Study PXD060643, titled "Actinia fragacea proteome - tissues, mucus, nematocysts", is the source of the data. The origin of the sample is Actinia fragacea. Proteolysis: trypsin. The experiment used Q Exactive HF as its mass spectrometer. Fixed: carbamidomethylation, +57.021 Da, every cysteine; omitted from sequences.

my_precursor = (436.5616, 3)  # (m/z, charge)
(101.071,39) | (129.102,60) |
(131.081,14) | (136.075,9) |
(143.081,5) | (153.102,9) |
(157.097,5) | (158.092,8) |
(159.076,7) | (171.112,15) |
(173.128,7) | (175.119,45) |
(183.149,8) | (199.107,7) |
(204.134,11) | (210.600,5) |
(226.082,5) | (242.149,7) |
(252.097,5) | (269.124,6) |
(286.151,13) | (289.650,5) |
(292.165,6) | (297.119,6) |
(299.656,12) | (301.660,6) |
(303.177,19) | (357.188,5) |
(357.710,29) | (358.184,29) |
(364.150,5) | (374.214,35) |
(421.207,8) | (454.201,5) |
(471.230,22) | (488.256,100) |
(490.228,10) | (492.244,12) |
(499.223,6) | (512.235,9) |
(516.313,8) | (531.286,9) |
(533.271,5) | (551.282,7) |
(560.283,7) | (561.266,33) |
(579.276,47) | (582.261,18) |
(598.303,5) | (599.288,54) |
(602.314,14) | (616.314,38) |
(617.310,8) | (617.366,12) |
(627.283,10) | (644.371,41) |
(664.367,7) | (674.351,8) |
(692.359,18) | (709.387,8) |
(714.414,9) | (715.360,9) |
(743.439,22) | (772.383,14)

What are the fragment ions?
Q immonium (101.071) | int AS-CO (131.081) | Y immonium (136.075) | y1-NH3 (158.092) | int AS (159.076) | y1 (175.119) | int LQ (242.149) | y2-NH3 (286.151) | b2 (292.165) | y2 (303.177) | y3-NH3 (357.188) | int YEA (364.150) | y3 (374.214) | b3 (421.207) | y4-NH3 (471.230) | y4 (488.256) | b4 (492.244) | a5 (551.282) | b5-H2O (561.266) | b5 (579.276) | y5-NH3 (599.288) | y5 (616.314) | a6 (664.367) | b6-H2O (674.351) | b6 (692.359)

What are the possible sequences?
KYEASLQNAQR
How sure: very strong

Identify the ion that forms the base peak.
m/z 488.256: y4, the last 4 residues (NAQR), charge 1+.

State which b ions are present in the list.
b2, b3, b4, b5 and b6.

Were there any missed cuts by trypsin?
Count: 1. Location: after K1.

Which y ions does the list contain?
y1, y2, y3, y4 and y5.